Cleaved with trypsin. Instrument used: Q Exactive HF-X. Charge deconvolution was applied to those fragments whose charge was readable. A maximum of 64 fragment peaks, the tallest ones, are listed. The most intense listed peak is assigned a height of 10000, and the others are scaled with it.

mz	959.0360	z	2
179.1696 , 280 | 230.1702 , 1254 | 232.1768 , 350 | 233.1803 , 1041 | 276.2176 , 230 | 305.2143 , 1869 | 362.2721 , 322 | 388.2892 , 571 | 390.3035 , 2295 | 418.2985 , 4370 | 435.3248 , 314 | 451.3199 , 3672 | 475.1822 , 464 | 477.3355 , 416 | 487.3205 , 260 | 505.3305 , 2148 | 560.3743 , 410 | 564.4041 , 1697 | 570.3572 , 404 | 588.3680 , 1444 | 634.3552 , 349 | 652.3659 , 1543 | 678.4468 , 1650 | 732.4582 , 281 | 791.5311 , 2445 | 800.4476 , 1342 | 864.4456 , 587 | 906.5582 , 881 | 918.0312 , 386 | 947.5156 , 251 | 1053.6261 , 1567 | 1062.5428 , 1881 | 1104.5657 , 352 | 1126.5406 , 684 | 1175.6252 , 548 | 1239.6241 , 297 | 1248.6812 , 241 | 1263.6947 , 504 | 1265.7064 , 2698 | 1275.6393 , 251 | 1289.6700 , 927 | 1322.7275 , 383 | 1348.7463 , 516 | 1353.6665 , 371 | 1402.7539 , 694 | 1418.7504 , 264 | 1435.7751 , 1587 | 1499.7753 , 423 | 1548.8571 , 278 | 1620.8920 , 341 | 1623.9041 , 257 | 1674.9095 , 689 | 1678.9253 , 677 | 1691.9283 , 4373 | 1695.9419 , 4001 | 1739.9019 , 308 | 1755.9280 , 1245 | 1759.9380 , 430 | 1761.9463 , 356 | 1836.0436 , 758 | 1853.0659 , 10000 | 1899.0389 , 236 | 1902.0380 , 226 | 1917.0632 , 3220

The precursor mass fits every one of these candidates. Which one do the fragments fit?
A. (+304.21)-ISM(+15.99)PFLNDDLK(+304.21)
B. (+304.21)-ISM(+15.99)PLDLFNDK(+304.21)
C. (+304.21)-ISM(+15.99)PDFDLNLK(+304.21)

Answer: C, (+304.21)-ISM(+15.99)PDFDLNLK(+304.21). b and y ions matched in the spectrum: 8 for A, 6 for B and 15 for C.

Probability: 99%
Assignments:
b(1) 418.30
y(1) 451.32
parent 1917.06
y(8) 1265.71
y(4) 791.53
a(1) 390.30
b(2) 505.33
b(7)-CH4SO 1062.54
intact tag 305.21
y(2) 564.40
y(3) 678.45
y(10)-CH4SO 1435.78
y(6) 1053.63
b(3) 652.37
b(3)-CH4SO 588.37
b(5)-CH4SO 800.45
b(9)-CH4SO 1289.67
y(5) 906.56
b(10)-CH4SO 1402.75
b(7) 1126.54
b(5) 864.45
b(8)-CH4SO 1175.63
y(9)-CH4SO 1348.75
internal PDFD 475.18
y(10) 1499.78
a(2) 477.34
b(9) 1353.67
b(3)-H2O 634.36
b(8) 1239.62
b(2)-H2O 487.32
b(6)-CH4SO 947.52
y(8)-NH3 1248.68